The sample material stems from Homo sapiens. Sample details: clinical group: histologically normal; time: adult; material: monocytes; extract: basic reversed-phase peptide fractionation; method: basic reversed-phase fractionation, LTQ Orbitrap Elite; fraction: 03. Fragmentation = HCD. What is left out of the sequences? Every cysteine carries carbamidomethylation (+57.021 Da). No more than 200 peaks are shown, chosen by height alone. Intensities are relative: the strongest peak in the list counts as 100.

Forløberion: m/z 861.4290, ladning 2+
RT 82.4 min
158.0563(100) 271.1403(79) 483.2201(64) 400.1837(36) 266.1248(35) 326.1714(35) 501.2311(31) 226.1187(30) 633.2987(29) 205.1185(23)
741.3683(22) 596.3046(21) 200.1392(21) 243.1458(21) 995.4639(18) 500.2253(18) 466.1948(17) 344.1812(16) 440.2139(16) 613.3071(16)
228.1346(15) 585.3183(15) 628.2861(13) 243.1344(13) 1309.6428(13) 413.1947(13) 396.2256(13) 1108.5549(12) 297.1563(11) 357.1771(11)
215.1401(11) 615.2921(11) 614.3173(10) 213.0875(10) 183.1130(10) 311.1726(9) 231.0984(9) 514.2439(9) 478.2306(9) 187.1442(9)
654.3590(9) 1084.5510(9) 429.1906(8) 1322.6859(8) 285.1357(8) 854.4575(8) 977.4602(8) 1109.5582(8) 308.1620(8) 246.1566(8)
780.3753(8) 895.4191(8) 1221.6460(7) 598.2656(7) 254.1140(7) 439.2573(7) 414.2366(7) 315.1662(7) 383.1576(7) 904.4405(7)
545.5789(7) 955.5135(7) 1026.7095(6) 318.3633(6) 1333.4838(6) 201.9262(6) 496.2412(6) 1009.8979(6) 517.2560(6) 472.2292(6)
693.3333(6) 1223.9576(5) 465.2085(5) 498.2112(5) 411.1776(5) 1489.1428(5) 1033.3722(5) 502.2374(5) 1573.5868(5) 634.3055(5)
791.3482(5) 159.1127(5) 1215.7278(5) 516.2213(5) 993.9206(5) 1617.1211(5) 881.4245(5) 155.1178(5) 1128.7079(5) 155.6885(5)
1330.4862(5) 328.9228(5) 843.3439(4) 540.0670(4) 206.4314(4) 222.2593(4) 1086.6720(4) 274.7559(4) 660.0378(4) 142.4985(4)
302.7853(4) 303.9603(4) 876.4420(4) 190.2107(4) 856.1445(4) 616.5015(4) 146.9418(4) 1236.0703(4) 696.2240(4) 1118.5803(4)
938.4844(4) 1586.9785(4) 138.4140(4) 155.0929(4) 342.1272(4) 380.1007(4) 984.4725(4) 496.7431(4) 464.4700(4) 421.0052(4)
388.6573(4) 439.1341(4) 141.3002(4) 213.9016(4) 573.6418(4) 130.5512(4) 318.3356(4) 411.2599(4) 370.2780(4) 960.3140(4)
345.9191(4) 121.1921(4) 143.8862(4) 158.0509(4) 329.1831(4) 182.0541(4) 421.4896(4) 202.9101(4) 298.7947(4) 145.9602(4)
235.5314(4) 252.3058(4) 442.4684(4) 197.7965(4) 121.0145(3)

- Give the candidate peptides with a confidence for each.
  1) (+43.01)-NIETIINTFHQYSV (secure, 99%)

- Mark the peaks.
  158.06: b1; 187.14: internal TI-CO; 200.14: internal IN-CO; 205.12: y2; 213.09: internal ET-H2O; 215.14: internal TI; 228.13: internal IN; 231.10: internal ET; 243.13: internal IE; 243.15: a2; 254.11: b2-NH3; 266.12: internal HQ; 271.14: b2; 285.14: internal FH; 311.17: internal INT-H2O; 326.17: internal IET-H2O; 329.18: internal INT; 344.18: internal IET; 383.16: b3-NH3; 400.18: b3; 413.19: internal FHQ; 429.19: internal HQY; 478.23: y4-H2O; 483.22: b4-H2O; 496.24: y4; 500.23: internal NTFH; 501.23: b4; 502.24: b4 M+1; 514.24: internal TFHQ; 516.22: internal HQYS; 596.30: b5-H2O; 615.29: y5-H2O; 633.30: y5; 634.31: y5 M+1; 780.38: y6; 881.42: y7; 977.46: y8-H2O; 995.46: y8; 1108.55: y9; 1109.56: y9 M+1; 1221.65: y10; 1322.69: y11

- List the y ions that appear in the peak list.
  y2, y4, y5, y6, y7, y8, y9, y10 and y11.

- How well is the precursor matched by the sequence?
  m/z calculated: 861.4283. Resulting error: +0.8 ppm.

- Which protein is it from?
  Protein S100-A9 (S100A9, P06702), residues 11 to 24.

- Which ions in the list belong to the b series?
  b1, b2, b3 and b4.